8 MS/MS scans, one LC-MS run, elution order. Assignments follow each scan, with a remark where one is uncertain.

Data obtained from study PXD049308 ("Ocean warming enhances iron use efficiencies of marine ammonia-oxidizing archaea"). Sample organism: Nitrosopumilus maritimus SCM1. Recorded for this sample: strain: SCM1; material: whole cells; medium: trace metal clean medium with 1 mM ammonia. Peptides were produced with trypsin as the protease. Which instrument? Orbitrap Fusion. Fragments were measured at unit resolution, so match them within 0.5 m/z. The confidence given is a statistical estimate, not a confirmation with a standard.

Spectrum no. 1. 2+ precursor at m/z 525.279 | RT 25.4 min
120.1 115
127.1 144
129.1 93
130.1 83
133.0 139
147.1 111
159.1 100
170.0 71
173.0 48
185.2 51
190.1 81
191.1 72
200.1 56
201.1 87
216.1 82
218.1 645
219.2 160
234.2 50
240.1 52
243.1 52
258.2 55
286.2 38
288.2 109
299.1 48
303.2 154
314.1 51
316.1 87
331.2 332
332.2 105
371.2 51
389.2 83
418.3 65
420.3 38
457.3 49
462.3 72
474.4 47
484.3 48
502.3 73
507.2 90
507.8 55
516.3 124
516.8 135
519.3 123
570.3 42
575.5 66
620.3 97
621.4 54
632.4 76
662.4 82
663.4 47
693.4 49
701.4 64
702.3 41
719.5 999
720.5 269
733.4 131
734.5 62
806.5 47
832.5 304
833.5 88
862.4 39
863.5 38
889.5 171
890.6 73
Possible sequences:
1. C[Carbamidomethyl]GIGSIMIAK (very strong, 99%)
Intensity explained: 57%
Protein match: Glycerol-1-phosphate dehydrogenase [NAD(P)+] (egsA, A9A2U8)
Protein positions: 275-284
Order not shown by the fragments: M7-A9
Assignments:
129.1  y1-H2O
133.0  a1
147.1  y1
190.1  a2
201.1  y2-NH3 or b2-NH3
218.1  b2 or y2
288.2  y5^2+
303.2  a3
331.2  b3 or y3
457.3  b5-H2O
462.3  y4
516.3  precursor-H2O^2+
570.3  b6-H2O
575.5  y5
662.4  y6
719.5  y7
720.5  y7 isotope
832.5  y8
833.5  y8 isotope
889.5  y9
890.6  y9 isotope

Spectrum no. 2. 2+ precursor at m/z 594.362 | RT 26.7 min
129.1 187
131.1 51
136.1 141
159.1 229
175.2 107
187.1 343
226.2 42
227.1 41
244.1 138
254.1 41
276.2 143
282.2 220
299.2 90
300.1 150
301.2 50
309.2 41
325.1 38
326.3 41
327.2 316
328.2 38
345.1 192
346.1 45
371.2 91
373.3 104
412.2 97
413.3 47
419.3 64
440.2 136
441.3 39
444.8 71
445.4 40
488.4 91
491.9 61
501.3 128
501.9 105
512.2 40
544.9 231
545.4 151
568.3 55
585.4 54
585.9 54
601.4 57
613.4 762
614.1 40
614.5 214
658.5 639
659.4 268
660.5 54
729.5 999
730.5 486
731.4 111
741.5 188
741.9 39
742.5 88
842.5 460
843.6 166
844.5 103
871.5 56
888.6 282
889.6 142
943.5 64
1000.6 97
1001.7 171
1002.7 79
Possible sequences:
1. VSLFKPEVLR (very strong, 99%)
Intensity explained: 34%
Protein match: Luciferase family protein (Nmar_1109, A9A4M7)
Protein positions: 260-269
Order not shown by the fragments: P6-L9
Assignments:
159.1  a2
175.2  y1
187.1  b2
282.2  b3-H2O
300.1  b3
371.2  y6^2+
419.3  a4
444.8  y7^2+
501.3  y8^2+
544.9  y9^2+
585.4  precursor-H2O^2+
613.4  y5
741.5  y6
871.5  y7-NH3
888.6  y7
889.6  y7 isotope
1001.7  y8
1002.7  y8 isotope

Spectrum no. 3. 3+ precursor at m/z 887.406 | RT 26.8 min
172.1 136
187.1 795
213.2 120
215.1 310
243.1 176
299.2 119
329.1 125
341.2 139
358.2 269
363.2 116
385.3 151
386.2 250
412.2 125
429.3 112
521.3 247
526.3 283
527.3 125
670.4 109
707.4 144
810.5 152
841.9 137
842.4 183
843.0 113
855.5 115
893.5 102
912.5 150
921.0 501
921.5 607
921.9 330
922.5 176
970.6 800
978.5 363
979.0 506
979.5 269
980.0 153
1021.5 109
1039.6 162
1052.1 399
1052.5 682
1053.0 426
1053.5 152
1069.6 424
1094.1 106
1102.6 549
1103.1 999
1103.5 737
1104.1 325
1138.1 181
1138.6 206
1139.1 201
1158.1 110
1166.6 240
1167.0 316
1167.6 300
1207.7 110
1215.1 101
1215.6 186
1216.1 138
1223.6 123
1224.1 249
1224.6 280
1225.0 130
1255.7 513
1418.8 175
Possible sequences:
1. DVNGATFDGTGLTEQDERLDYTDK (strong, 90%)
Intensity explained: 29%
Protein match: 4Fe-4S ferredoxin iron-sulfur binding domain protein (Nmar_0239, A9A307)
Protein positions: 100-123
Order not shown by the fragments: D1-V2, F7-D8, G9-T10, G11-D16, E17-D20, T22-K24
Assignments:
187.1  a2
215.1  b2
329.1  b3
363.2  y3
386.2  b4
429.3  a5
526.3  y4
527.3  y4 isotope
841.9  y14^2+
893.5  y7-NH3
921.0  y16^2+
978.5  b10 or y17^2+
1021.5  y8-H2O
1039.6  y8
1052.1  y18^2+
1102.6  y19^2+
1138.1  y20^2+
1166.6  y21^2+
1223.6  y22^2+

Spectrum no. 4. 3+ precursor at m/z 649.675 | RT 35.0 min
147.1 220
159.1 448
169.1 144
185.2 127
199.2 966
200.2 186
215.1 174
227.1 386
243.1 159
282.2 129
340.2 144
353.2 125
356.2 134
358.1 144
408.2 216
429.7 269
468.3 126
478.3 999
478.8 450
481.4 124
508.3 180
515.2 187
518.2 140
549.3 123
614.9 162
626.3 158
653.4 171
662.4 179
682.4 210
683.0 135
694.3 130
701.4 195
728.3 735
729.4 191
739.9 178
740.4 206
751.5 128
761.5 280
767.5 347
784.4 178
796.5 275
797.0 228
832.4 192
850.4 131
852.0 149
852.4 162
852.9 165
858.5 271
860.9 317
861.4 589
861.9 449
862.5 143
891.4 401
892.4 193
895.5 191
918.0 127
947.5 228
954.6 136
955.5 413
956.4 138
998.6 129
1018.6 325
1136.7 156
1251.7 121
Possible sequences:
1. IIELDLNDEEKQVFNK (very strong, 99%)
Intensity explained: 24%
Protein match: Malate dehydrogenase (mdh, A9A450)
Protein positions: 275-290
Order not shown by the fragments: D8-V13, F14-N15
Assignments:
147.1  y1
199.2  a2
227.1  b2
243.1  y2-H2O
356.2  b3
408.2  y3
626.3  y10^2+
682.4  y11^2+
739.9  y12^2+
761.5  b13-H2O^2+
796.5  y13^2+
860.9  y14^2+
1136.7  y9

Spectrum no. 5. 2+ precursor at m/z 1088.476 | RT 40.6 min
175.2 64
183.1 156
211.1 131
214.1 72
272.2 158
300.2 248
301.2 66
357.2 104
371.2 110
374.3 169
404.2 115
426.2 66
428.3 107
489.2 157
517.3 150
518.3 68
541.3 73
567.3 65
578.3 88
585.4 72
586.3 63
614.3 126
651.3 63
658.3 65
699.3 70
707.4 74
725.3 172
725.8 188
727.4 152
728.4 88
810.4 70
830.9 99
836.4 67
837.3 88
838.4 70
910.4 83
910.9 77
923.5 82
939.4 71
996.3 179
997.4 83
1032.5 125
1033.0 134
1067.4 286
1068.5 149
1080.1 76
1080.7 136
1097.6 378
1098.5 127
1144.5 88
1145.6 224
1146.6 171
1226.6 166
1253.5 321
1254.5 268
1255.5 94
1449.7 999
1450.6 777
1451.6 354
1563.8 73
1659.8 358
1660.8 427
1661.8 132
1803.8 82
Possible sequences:
1. IWGC[Carbamidomethyl]PLPVWAC[Carbamidomethyl]EEC[Carbamidomethyl]NER (very strong, 99%)
Intensity explained: 58%
Protein match: Isoleucine--tRNA ligase (Nmar_1120, A9A4N8)
Protein positions: 459-475
Order not shown by the fragments: I1-W2, P7-V8, C14-E16
Assignments:
175.2  y1
272.2  a2
300.2  b2
357.2  b3
489.2  a4
517.3  b4
518.3  b4 isotope
578.3  y4
614.3  b5
699.3  a6
707.4  y5
725.3  y11^2+
727.4  b6
728.4  b6 isotope
830.9  y13^2+
836.4  y6
910.4  y14^2+
923.5  b8
996.3  y7
997.4  y7 isotope
1067.4  y8
1068.5  y8 isotope
1253.5  y9
1254.5  y9 isotope
1449.7  y11
1450.6  y11 isotope
1659.8  y13
1660.8  y13 isotope

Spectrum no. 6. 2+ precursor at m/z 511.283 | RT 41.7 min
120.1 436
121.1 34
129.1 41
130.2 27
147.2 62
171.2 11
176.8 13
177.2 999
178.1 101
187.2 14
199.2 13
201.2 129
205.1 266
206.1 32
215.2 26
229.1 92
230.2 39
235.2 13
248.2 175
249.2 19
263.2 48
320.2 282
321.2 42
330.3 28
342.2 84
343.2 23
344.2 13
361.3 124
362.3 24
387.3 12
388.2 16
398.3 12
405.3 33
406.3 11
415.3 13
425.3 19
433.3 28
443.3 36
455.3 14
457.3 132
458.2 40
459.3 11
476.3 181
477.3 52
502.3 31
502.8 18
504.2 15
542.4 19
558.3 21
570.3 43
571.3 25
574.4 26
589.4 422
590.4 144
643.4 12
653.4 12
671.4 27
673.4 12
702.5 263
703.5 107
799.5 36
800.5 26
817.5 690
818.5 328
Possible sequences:
1. GFDILDLTK (very strong, 99%)
Intensity explained: 77%
Protein match: Citrate synthase (Nmar_1099, A9A4L7)
Protein positions: 32-40
Order not shown by the fragments: G1-F2
Assignments:
120.1  Imm-F
129.1  y1-H2O
147.2  y1
177.2  a2
205.1  b2
248.2  y2
320.2  b3
361.3  y3
362.3  y3 isotope
405.3  a4
433.3  b4
476.3  y4
477.3  y4 isotope
502.3  precursor-H2O^2+
589.4  y5
590.4  y5 isotope
702.5  y6
703.5  y6 isotope
799.5  y7-H2O
817.5  y7
818.5  y7 isotope

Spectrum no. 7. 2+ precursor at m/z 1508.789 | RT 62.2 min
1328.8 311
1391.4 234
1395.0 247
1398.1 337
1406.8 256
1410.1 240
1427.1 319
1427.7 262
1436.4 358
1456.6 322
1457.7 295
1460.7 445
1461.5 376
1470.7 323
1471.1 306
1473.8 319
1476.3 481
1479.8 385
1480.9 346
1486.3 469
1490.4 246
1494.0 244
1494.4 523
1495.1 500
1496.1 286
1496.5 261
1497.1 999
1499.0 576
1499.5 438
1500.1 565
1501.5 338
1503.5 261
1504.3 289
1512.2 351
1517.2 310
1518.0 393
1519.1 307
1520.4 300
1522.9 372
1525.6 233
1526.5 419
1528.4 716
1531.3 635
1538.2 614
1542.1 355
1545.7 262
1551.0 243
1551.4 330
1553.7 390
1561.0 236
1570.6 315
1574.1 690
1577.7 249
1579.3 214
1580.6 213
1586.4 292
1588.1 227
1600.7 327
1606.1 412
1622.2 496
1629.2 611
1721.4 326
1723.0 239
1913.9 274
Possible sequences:
1. FADALEAIPLTLSENAGM[Oxidation]DPIDTLTLLR (weak, 60%)
Assignments:
1499.5  precursor-H2O^2+
1545.7  y14

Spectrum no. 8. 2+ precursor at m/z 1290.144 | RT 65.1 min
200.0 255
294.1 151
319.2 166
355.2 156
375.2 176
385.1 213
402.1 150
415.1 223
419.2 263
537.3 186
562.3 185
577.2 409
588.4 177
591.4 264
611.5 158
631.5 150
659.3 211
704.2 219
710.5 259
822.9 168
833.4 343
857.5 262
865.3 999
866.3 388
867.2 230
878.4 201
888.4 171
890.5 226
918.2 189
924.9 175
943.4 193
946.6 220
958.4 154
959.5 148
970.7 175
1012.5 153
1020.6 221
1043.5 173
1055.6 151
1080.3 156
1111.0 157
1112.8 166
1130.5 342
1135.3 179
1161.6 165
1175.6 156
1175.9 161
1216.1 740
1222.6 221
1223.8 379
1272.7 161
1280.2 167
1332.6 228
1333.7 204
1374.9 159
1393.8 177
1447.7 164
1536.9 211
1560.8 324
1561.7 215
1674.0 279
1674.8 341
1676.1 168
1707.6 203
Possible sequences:
1. YEVTQGDILLDGESILELTADER (strong, 90%)
Intensity explained: 22%
Protein match: FeS assembly ATPase SufC (Nmar_0516, A9A1Z9)
Protein positions: 55-77
Order not shown by the fragments: Y1-I8, G12-I15, E17-L18, T19-A20, D21-R23
Assignments:
375.2  b3-NH3
402.1  y3-NH3
419.2  y3
591.4  y5
833.4  y7
878.4  a8
888.4  b8-H2O
946.6  y8
1332.6  y12
1333.7  y12 isotope
1447.7  y13
1560.8  y14
1561.7  y14 isotope
1674.0  y15